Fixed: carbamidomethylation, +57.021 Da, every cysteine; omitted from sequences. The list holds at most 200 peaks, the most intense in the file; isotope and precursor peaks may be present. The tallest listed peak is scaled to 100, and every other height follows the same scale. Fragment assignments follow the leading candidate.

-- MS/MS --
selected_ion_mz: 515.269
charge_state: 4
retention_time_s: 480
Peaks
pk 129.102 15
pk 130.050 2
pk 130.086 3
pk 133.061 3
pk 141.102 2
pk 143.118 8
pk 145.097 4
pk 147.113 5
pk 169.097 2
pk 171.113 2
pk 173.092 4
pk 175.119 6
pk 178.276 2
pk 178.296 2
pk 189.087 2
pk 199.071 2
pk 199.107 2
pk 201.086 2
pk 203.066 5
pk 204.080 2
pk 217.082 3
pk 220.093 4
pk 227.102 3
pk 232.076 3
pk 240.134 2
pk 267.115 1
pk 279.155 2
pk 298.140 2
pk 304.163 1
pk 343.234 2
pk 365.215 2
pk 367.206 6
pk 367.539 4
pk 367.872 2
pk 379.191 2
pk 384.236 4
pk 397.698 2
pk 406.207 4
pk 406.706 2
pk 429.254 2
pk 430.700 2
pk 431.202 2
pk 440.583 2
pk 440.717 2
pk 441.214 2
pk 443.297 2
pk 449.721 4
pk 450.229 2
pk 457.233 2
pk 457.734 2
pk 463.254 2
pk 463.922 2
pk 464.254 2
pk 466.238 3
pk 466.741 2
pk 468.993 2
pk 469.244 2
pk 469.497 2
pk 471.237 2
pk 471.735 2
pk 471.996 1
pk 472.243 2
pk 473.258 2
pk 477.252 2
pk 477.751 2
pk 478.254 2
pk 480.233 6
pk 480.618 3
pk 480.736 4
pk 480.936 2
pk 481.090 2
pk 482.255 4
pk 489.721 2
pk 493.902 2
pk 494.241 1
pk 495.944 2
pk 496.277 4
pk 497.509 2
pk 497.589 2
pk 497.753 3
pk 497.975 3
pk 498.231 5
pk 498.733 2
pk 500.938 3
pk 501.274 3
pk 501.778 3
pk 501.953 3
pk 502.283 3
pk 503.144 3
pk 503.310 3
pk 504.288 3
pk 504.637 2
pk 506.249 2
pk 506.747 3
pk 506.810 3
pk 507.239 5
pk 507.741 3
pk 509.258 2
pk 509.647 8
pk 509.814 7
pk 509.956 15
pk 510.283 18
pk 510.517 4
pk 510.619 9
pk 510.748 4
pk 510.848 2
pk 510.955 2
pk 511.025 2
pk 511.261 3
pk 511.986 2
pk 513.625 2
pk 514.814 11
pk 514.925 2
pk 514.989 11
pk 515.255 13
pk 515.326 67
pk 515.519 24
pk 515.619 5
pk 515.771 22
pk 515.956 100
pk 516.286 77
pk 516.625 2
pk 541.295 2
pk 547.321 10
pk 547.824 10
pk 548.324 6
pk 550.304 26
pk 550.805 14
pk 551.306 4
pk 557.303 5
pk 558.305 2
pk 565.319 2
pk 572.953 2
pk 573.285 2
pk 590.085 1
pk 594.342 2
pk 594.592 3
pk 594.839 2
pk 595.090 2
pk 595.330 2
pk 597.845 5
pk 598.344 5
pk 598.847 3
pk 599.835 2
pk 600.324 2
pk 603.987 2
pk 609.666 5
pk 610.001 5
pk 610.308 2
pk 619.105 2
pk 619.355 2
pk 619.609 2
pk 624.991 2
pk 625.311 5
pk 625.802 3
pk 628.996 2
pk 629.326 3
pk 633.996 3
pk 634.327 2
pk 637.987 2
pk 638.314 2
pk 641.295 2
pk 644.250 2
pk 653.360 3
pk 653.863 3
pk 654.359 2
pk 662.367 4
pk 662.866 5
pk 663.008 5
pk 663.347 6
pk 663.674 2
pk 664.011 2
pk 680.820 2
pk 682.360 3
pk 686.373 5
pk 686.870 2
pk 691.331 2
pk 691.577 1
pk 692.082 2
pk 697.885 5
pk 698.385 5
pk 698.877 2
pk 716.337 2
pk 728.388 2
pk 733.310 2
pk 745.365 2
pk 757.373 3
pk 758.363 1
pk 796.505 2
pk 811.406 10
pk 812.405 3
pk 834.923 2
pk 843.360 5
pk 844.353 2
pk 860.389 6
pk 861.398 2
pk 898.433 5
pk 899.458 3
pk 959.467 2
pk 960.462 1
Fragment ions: 550.304 is y10²⁺, 129.102 is y1-H2O, 550.805 is y10²⁺ M+1, 367.206 is y10³⁺, 480.233 is b8²⁺, 860.389 is b7, 663.347 is y17³⁺ M+1, 663.008 is y17³⁺, 843.360 is b7-NH3, 610.001 is y16³⁺ M+1, 898.433 is b16-NH3²⁺, 147.113 is y1, 609.666 is y16³⁺, 551.306 is y10²⁺ M+2, 367.539 is y10³⁺ M+1, 480.736 is b8²⁺ M+1, 130.086 is y1-NH3, 232.076 is b2, 861.398 is b7 M+1, 343.234 is y3, 430.700 is b7²⁺, 959.467 is b8, 431.202 is b7²⁺ M+1, 204.080 is a2, 541.295 is y10-H2O²⁺, 637.987 is b17³⁺, 599.835 is y11²⁺, 497.509 is y17⁴⁺, 367.872 is y10³⁺ M+2
ID: ACDQKEKVPGPDRPHPVK
Confidence in the match: 90%
Formula: C88H144N28O27S
Calculated mass: 2057.0476 Da
Matched intensity: 15%
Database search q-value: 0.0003

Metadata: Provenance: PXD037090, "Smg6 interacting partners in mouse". Sample: Mus musculus. Conditions of this sample: material: chromatoid body from testis; genotype: Smg6 germ-cell conditional knockout (Ngn3-Cre); extract: DDX4 immunoprecipitation (chromatoid body isolation). Proteolysis: trypsin. Data were collected with HCD fragmentation on LTQ Orbitrap Elite.